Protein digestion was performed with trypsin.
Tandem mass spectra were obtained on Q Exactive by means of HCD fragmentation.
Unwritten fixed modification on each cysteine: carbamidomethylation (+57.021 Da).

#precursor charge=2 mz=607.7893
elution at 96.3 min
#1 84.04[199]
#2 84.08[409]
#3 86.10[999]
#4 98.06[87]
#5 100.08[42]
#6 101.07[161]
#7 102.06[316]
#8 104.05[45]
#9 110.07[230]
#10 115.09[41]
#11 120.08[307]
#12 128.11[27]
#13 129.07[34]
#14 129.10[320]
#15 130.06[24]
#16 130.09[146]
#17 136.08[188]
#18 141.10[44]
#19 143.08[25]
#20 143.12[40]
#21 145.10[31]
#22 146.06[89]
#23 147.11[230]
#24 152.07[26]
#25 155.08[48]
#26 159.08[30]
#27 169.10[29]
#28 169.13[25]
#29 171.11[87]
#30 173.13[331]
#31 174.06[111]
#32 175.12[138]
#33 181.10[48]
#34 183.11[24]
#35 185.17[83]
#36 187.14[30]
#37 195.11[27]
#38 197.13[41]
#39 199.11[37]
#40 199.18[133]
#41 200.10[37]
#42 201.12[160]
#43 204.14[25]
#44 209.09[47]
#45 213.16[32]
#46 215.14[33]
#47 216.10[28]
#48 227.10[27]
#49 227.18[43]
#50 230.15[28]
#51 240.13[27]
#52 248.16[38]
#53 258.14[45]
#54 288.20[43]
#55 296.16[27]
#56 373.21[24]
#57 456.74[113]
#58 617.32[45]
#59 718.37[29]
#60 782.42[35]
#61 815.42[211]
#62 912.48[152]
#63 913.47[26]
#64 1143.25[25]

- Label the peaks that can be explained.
  84.04 immonium E-H2O
86.10 immonium L/I
102.06 immonium E
104.05 immonium M
146.06 a1
174.06 b1
175.12 y1
288.20 y2
296.16 internal PPT
456.74 y8++
617.32 y5
718.37 y6
815.42 y7
912.48 y8

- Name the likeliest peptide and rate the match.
  - (ac)-MEPPTAEELR: 0.99

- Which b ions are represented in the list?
  b1.